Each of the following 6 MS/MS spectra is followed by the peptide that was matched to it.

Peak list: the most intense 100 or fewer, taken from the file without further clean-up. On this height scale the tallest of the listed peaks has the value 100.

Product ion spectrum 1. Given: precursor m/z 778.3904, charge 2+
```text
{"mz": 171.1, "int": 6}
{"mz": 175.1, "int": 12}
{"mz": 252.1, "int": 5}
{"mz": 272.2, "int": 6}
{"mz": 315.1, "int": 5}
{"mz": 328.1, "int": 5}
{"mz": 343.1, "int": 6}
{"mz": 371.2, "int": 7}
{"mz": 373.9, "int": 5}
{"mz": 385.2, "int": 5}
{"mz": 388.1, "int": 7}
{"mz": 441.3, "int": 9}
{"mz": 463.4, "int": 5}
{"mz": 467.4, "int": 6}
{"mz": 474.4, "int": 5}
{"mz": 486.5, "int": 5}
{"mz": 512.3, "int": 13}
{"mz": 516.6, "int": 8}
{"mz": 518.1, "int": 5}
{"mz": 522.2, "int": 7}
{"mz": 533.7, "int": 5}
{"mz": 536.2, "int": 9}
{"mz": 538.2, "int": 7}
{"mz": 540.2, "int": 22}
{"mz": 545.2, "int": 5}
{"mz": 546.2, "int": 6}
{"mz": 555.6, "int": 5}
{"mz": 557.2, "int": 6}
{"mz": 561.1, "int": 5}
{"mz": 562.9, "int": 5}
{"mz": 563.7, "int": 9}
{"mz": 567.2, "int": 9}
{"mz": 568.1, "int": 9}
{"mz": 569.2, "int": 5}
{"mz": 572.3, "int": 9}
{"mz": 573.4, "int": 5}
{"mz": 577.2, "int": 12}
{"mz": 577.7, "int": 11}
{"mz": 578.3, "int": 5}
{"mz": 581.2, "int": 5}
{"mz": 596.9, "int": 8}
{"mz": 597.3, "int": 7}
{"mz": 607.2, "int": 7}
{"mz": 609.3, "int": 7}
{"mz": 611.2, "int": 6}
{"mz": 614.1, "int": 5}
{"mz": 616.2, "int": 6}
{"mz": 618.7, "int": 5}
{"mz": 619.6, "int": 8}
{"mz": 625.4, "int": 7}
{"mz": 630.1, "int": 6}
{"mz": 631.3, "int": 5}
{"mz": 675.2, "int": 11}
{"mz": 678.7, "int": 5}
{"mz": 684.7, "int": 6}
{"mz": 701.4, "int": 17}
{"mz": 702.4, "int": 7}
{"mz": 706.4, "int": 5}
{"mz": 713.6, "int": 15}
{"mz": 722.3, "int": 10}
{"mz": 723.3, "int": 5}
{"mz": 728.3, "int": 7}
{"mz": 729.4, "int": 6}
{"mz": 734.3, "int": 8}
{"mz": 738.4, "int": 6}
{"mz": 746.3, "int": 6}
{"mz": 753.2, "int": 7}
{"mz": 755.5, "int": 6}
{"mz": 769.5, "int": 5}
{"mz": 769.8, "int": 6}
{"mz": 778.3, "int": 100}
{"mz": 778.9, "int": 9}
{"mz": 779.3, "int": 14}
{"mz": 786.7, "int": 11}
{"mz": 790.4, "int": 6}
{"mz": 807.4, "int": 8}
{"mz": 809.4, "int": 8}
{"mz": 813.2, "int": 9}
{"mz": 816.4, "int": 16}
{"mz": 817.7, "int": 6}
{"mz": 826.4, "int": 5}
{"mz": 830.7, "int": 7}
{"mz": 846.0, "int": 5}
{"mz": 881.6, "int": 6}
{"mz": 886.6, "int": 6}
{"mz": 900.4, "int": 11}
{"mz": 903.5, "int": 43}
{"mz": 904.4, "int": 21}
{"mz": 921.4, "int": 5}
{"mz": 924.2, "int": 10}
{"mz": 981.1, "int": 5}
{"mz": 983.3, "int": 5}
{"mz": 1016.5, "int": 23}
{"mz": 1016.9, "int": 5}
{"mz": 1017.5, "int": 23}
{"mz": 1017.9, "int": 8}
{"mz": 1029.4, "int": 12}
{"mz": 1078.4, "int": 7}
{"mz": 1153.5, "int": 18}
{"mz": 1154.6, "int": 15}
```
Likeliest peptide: TDSVHLSDEAIAAAR
Est. probability: 99%
Alternatives: none found
Matched intensity: 28% | Species: Trichodesmium erythraeum | Order not fixed by the main ion series: T1-V4, A10-I11
Assignments:
175.1 y1
388.1 y4
572.3 y6
701.4 y7
816.4 y8
903.5 y9
1016.5 y10
1153.5 y11
540.2 b5
385.2 b4-H2O
522.2 b5-H2O
722.3 b7-H2O
512.3 a5
769.5 precursor-H2O^2
702.4 y7+i
723.3 b7-H2O+i
904.4 y9+i
1154.6 y11+i

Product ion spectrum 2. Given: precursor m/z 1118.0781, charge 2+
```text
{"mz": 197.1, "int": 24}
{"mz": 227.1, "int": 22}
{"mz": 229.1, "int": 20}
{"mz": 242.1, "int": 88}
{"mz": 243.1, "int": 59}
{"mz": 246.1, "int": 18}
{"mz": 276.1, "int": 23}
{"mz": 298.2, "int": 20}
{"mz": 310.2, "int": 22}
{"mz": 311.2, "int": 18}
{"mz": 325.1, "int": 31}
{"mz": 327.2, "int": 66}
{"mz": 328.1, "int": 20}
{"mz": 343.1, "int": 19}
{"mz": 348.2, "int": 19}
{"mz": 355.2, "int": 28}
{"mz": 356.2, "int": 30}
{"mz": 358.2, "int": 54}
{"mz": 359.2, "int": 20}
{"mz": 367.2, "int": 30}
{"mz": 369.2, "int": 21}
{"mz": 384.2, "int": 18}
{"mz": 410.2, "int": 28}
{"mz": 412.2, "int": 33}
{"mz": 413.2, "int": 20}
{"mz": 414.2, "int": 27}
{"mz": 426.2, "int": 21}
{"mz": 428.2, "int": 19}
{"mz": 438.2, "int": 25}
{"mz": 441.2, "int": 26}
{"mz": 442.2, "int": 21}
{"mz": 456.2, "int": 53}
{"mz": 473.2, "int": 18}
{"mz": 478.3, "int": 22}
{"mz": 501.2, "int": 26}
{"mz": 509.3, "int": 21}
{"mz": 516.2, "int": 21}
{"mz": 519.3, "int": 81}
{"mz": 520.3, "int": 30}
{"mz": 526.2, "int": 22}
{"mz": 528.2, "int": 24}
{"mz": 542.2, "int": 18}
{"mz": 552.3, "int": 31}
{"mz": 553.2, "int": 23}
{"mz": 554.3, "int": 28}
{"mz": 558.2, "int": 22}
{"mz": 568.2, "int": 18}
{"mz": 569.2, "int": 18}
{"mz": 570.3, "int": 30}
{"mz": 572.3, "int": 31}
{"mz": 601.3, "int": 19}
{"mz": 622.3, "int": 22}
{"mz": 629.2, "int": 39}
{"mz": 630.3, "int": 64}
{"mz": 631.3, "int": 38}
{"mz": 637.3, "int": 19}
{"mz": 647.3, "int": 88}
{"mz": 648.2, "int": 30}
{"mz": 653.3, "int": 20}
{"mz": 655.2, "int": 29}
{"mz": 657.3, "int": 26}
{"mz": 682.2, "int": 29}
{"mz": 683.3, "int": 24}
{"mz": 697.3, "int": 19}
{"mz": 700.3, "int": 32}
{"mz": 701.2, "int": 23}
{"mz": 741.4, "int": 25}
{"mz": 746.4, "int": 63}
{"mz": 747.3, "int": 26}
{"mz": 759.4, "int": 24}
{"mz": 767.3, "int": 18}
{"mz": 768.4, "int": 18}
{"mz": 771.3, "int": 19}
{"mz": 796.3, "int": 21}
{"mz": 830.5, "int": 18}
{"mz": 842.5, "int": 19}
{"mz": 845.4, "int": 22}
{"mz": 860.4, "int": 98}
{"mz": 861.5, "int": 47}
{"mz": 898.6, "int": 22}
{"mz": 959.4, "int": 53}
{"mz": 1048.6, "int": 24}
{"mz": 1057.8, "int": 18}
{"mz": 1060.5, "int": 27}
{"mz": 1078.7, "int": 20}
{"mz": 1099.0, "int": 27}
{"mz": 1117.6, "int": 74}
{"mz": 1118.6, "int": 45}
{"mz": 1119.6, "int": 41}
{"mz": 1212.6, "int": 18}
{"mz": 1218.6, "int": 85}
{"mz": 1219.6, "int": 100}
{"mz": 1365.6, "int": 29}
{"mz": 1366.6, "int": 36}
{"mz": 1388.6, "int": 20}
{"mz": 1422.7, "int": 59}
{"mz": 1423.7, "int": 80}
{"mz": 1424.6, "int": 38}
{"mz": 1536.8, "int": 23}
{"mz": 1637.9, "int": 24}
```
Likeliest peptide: AGLLEDTLGFTGTVNVQGESVK
Est. probability: 99%
Alternatives: none found
Matched intensity: 31% | Species: Trichodesmium erythraeum | Order not fixed by the main ion series: A1-L3, E5-T7, T11-G12, G18-S20, V21-K22
Assignments:
246.1 y2
519.3 y5
647.3 y6
746.4 y7
860.4 y8
959.4 y9
1060.5 y10
1218.6 y12
1365.6 y13
1422.7 y14
242.1 b3
355.2 b4
700.3 b7
501.2 y5-H2O
630.3 y6-NH3
842.5 a9 or y8-H2O
520.3 y5+i
648.2 y6+i
747.3 y7+i
861.5 y8+i

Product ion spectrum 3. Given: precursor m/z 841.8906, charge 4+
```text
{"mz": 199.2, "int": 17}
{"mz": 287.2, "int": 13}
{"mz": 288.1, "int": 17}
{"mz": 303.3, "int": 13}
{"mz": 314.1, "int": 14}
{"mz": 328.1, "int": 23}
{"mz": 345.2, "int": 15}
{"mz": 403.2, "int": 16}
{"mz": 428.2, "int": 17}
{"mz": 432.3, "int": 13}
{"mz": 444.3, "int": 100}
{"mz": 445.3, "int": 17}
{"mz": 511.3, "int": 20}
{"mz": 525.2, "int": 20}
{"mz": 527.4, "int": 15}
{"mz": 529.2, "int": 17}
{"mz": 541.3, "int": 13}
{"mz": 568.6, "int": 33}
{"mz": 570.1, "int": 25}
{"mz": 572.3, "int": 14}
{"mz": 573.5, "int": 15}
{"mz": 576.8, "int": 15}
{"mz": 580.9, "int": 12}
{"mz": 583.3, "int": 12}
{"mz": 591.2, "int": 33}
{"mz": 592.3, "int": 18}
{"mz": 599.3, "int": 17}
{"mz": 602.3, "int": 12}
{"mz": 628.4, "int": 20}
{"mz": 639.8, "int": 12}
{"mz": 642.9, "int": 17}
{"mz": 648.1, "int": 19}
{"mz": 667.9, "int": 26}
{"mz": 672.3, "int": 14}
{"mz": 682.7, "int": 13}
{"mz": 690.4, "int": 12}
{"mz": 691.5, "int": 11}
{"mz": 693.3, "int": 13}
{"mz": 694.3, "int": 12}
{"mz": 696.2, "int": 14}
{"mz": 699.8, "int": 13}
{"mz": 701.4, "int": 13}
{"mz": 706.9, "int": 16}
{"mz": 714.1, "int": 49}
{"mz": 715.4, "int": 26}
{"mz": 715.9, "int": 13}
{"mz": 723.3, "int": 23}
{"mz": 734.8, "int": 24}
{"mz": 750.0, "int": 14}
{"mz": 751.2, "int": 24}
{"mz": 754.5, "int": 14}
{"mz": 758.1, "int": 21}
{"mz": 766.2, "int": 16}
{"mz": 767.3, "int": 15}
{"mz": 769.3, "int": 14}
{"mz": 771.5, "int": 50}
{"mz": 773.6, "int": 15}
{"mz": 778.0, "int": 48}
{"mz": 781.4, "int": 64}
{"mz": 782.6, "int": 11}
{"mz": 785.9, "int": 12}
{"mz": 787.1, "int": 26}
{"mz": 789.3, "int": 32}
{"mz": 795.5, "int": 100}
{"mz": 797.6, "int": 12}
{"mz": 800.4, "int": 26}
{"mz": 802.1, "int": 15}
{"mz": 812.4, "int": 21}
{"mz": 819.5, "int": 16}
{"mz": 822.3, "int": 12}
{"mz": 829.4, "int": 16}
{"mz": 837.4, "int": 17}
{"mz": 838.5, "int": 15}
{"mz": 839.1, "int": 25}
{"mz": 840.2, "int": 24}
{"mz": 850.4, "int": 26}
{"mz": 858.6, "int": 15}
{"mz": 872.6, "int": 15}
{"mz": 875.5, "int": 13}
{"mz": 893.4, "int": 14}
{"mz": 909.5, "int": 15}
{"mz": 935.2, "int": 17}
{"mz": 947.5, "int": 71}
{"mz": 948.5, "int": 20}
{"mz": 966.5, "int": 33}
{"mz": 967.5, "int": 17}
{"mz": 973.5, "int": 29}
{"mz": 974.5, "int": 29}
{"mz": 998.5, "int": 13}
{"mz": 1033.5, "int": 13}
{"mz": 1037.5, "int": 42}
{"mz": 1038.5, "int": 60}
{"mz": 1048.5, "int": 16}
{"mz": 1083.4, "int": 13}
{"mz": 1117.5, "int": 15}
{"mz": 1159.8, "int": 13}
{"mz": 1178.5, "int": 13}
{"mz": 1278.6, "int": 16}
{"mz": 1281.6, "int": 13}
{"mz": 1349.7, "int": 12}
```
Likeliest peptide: ETNTPKEESTQTTVAAAPTETETPSDSSETPK
Est. probability: 90%
Alternatives: none found
Matched intensity: 13% | Species: Trichodesmium erythraeum | Order not fixed by the main ion series: E1-E7, E8-T10, Q11-A16, A17-E20, T21-E22, S25-K32
Assignments:
850.4 y8
947.5 y9
1048.5 y10
1278.6 y12
839.1 y16^2
800.4 b7
1117.5 b10
428.2 b4-H2O
998.5 b9-H2O
328.1 b3-NH3 or y3-NH3
345.2 y3 or b3
948.5 y9+i

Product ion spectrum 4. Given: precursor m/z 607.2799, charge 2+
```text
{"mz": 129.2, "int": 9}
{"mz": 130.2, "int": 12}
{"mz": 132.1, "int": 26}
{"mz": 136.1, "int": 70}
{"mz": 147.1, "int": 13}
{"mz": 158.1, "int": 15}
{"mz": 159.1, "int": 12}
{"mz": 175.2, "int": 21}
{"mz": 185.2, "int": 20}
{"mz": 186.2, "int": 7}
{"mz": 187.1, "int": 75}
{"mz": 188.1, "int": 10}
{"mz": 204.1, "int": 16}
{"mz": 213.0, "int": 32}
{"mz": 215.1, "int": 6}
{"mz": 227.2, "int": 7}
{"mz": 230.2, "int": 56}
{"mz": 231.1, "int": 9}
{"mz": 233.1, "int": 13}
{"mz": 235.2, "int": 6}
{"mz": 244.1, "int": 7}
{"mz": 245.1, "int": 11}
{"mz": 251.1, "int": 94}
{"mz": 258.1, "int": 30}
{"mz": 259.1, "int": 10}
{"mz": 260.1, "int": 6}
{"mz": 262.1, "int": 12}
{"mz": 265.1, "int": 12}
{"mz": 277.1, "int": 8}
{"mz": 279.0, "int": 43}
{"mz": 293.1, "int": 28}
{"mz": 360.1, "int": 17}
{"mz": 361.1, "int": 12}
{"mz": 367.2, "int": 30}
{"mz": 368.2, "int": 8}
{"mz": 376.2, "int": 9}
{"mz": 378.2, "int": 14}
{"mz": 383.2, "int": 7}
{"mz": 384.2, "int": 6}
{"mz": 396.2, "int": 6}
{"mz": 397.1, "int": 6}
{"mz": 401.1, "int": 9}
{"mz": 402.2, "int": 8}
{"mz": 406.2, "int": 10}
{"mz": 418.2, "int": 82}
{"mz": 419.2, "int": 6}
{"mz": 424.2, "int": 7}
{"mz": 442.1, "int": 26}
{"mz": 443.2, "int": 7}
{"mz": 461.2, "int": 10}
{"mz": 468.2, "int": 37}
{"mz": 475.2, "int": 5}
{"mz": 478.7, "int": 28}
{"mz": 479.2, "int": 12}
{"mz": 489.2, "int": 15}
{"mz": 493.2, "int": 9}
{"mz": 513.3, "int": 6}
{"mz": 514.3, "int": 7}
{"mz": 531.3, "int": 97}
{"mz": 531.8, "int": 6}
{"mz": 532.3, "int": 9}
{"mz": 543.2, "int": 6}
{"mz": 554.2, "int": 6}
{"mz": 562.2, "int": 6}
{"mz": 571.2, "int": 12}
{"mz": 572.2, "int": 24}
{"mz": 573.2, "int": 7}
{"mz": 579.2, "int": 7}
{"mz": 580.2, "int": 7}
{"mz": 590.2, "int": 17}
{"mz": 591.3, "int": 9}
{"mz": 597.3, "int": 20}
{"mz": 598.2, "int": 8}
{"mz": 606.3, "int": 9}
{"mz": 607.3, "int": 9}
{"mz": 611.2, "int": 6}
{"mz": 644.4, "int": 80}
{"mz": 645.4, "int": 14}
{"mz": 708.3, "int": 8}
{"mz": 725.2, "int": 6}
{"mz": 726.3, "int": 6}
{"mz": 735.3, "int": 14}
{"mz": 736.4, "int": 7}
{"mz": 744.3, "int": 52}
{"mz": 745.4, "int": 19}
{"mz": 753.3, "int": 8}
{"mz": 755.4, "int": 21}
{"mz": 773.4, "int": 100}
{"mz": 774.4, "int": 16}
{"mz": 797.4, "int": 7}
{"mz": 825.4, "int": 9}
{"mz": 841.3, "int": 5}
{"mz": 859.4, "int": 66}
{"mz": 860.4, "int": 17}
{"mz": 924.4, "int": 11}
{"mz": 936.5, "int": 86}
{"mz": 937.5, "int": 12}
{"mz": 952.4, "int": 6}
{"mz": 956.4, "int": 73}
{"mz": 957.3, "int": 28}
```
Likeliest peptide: AWPDFETYGK
Est. probability: 99%
Alternatives: none found
Matched intensity: 35% | Species: Trichodesmium erythraeum | Order not fixed by the main ion series: A1-W2
Assignments:
147.1 y1
204.1 y2
367.2 y3
468.2 y4
597.3 y5
744.3 y6
859.4 y7
956.4 y8
478.7 y8^2
258.1 b2
187.1 y2-NH3
579.2 y5-H2O
580.2 y5-NH3
726.3 y6-H2O
841.3 y7-H2O
230.2 a2
442.1 a4
136.1 immonium Y
159.1 immonium W
368.2 y3+i
745.4 y6+i
860.4 y7+i
957.3 y8+i

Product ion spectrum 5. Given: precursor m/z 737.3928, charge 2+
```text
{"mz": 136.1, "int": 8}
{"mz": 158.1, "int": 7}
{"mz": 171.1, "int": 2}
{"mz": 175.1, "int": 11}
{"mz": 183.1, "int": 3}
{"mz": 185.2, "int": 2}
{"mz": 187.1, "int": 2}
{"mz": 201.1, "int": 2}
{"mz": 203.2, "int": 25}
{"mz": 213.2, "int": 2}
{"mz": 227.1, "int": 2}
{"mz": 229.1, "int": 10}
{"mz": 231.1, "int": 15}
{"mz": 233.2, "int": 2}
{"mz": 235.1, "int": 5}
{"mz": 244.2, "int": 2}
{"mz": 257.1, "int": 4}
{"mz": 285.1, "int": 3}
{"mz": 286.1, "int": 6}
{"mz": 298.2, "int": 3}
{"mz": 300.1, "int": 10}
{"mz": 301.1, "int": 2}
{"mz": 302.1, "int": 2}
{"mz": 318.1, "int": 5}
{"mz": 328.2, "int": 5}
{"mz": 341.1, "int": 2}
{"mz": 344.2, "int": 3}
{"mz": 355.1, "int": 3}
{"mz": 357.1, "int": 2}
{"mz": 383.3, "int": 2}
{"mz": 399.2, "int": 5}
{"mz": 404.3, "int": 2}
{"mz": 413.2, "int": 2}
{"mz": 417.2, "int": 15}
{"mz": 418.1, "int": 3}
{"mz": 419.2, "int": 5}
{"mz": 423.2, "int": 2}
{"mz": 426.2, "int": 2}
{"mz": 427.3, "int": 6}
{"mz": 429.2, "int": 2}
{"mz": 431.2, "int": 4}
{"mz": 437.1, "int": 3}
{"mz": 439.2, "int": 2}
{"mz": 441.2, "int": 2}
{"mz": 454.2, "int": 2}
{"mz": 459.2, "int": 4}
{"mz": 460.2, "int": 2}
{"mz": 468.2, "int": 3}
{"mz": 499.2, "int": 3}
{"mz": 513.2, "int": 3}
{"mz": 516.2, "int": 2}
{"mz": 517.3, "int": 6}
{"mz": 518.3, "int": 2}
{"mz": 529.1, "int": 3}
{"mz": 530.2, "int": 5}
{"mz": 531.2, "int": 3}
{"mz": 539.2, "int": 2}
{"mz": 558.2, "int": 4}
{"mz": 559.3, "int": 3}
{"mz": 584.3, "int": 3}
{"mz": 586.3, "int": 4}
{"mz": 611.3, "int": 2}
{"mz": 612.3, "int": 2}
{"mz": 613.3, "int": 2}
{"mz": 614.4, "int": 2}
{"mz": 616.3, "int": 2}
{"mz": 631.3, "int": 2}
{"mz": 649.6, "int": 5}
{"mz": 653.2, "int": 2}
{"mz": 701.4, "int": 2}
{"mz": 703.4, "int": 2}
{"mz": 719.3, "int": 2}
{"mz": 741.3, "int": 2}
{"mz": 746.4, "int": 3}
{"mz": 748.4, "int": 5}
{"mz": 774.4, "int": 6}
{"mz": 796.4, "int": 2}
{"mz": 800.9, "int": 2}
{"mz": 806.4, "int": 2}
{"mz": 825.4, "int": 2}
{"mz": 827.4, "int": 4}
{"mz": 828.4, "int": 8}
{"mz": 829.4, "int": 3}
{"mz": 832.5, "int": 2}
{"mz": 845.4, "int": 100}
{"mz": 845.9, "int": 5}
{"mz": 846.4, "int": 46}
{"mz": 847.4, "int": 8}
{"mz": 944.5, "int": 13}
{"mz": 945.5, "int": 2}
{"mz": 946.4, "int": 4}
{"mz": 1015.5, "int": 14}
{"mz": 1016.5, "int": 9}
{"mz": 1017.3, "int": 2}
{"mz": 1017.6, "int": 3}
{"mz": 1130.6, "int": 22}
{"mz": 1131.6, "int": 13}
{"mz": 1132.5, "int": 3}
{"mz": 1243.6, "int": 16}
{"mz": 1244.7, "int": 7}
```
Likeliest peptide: MVIDAVPSIEMIR
Est. probability: 99%
Alternatives: none found
Matched intensity: 49% | Species: Trichodesmium erythraeum | Order not fixed by the main ion series: M1-V2, S8-E10, M11-I12
Assignments:
175.1 y1
419.2 y3
748.4 y6
845.4 y7
944.5 y8
1015.5 y9
1130.6 y10
1243.6 y11
231.1 b2
344.2 b3
459.2 b4
158.1 y1-NH3
827.4 y7-H2O
828.4 y7-NH3
441.2 b4-H2O
611.3 b6-H2O
203.2 a2
431.2 a4
829.4 y7-NH3+i
945.5 y8+i
1016.5 y9+i
1131.6 y10+i
1244.7 y11+i

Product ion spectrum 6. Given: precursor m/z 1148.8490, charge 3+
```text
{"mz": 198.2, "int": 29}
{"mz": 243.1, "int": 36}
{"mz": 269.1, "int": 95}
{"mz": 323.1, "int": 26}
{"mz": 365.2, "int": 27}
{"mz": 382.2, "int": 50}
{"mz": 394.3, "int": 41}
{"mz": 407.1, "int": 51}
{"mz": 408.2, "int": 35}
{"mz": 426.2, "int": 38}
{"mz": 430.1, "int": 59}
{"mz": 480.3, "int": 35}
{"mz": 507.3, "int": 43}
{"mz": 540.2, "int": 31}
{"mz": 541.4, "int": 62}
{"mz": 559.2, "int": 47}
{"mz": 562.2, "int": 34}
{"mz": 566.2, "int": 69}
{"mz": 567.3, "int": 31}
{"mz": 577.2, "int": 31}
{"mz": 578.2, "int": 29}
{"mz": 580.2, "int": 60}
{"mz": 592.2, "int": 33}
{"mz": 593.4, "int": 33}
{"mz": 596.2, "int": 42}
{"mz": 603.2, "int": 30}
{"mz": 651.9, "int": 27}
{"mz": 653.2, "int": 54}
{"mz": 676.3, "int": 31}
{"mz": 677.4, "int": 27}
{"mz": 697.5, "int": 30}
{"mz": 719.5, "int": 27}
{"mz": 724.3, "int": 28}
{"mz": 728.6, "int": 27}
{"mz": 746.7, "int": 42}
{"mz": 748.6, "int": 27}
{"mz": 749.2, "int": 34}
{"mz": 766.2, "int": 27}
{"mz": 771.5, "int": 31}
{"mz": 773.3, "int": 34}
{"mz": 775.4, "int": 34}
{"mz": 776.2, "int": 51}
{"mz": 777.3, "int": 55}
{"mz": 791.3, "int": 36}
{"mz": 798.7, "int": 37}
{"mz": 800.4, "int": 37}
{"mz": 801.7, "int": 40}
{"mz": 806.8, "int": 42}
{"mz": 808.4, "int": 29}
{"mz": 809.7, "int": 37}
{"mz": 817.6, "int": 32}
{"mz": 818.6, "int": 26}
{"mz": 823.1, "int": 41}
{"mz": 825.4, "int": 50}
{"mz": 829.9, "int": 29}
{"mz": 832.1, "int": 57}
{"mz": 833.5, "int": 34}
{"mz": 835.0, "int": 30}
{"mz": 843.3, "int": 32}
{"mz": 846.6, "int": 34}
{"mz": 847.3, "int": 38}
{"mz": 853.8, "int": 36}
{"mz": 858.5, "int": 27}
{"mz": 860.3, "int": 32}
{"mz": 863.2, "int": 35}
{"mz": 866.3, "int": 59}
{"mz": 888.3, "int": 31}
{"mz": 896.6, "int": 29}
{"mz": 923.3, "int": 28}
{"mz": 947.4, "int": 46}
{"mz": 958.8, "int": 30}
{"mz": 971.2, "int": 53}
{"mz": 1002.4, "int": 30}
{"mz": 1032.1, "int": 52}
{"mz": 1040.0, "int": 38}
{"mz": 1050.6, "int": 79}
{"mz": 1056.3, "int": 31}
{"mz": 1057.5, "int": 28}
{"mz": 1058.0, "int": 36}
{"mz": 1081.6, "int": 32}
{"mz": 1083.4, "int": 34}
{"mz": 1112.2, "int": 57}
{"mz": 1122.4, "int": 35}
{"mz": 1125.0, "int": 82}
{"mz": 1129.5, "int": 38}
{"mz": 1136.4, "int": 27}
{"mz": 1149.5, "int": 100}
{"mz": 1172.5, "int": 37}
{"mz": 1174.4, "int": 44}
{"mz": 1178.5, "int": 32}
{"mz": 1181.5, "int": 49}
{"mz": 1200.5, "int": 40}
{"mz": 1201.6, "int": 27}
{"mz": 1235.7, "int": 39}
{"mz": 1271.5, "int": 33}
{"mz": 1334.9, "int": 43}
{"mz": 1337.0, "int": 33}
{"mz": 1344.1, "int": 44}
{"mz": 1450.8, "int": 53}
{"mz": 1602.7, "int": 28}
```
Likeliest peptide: NATLPVTQPGDC[Carbamidomethyl]FVVM[Oxidation]ATGAYNYSM[Oxidation]ASNYNR
Est. probability: 90%
Alternatives: none found
Matched intensity: 9% | Species: Trichodesmium erythraeum | Order not fixed by the main ion series: N1-V6, T7-Q8, P9-V15, M16-M25, N28-R31
Assignments:
566.2 y4
653.2 y5
724.3 y6
923.3 y16^2
596.2 b6
825.4 b8
800.4 b15^2
567.3 y4+i

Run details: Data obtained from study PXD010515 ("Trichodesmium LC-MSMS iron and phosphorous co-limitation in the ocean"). Taxonomy: Trichodesmium erythraeum IMS101. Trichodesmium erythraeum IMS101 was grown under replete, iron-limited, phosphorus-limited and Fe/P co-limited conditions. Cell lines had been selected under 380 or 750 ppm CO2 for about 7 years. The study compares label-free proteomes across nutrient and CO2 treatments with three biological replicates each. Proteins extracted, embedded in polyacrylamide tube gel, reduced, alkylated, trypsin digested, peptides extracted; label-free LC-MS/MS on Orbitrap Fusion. Sample details: strain: IMS101. The protein sample was treated with trypsin for digestion. These spectra were measured on Orbitrap Fusion. Fragment masses are of low resolution, good to about 0.5 m/z.